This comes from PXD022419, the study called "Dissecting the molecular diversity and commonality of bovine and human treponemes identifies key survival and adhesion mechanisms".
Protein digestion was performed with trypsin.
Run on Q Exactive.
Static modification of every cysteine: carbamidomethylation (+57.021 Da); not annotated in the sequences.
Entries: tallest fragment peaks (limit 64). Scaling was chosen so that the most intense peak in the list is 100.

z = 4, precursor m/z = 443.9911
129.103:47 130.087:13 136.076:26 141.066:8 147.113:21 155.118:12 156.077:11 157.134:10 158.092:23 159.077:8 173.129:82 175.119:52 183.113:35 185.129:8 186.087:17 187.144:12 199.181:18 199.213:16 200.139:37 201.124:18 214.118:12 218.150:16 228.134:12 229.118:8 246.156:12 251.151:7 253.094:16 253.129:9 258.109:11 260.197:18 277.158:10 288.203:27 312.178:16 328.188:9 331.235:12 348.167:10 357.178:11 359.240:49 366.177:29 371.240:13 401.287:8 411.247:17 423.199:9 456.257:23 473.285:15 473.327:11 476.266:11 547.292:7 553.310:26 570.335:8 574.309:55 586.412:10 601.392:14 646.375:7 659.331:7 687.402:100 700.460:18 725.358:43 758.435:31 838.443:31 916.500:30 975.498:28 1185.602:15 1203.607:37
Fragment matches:
- 158.09: y1-NH3
- 175.12: y1
- 201.12: a2
- 229.12: b2
- 277.16: y5-NH3++
- 288.20: y2
- 348.17: b3-H2O
- 359.24: y3
- 366.18: b3
- 456.26: y4-NH3
- 473.29: y4
- 553.31: y5-NH3
- 570.34: y5
- 1185.60: b10-H2O
- 1203.61: b10
Peptide matches: {"LDHINLRPEDPNALR": "99%"}
PTMs: none
Monoisotopic mass: 1771.9329 Da
Error: +1.3 ppm
Stretches of unproven order: L1-D2, I4-D10